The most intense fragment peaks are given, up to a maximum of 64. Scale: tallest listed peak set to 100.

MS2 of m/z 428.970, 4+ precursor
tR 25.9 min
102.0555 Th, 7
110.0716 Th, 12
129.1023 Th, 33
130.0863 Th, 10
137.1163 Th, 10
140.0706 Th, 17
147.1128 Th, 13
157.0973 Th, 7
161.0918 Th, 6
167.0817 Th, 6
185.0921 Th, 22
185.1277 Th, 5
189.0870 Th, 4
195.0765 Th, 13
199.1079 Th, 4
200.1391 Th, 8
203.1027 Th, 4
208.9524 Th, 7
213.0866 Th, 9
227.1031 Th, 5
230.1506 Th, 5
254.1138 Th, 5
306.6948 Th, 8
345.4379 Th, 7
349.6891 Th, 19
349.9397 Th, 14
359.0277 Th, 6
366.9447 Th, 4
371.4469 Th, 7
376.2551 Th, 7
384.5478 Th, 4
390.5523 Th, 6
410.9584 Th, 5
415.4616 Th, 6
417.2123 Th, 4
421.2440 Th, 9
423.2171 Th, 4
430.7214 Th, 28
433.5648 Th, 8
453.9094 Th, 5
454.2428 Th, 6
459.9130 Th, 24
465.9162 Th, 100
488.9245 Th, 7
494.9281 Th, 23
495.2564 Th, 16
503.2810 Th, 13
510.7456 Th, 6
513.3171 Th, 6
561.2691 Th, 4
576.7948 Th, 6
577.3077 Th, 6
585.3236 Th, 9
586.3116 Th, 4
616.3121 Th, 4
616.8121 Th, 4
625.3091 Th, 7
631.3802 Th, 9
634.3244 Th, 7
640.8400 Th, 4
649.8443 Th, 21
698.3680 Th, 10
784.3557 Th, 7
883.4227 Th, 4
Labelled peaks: 147.1128: y1 +K; 376.2551: y3 +TK; 513.3171: y4 +H; 306.6948: y5 2+ +V; 585.3236: y10 2+; 390.5523: y10 3+; 649.8443: y11 2+ +E; 433.5648: y11 3+; 698.3680: y12 2+ +P; 465.9162: y12 3+; 349.6891: y12 4+; 494.9281: y13 3+ +S; 371.4469: y13 4+; 129.1023: y1-H2O; 130.0863: y1-NH3; 640.8400: y11-H2O 2+; 213.0866: b2-H2O; 102.0555: a1; 203.1027: a2; 110.0716: immonium H; 349.9397: y12 4+ isotope
Matches: {"ETSPEQRGSEVHTKK": "99%"}
Modifications: none
Formula: C70H117N23O27
Share of listed intensity explained: 49%
Backbone bonds with an ion: 8 of 14
Protein match: Desmin (DES, P17661)
Location: 430-444
Observed mass: 1711.851 Da

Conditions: The material is from Homo sapiens. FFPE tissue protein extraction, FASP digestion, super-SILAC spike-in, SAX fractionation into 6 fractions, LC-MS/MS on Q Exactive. Conditions of this sample: material: FFPE prostate tissue; extract: whole cell protein extract; method: super-SILAC spike-in, SAX fractionation, Q Exactive. The sample was digested using trypsin. Precursors were fragmented using HCD.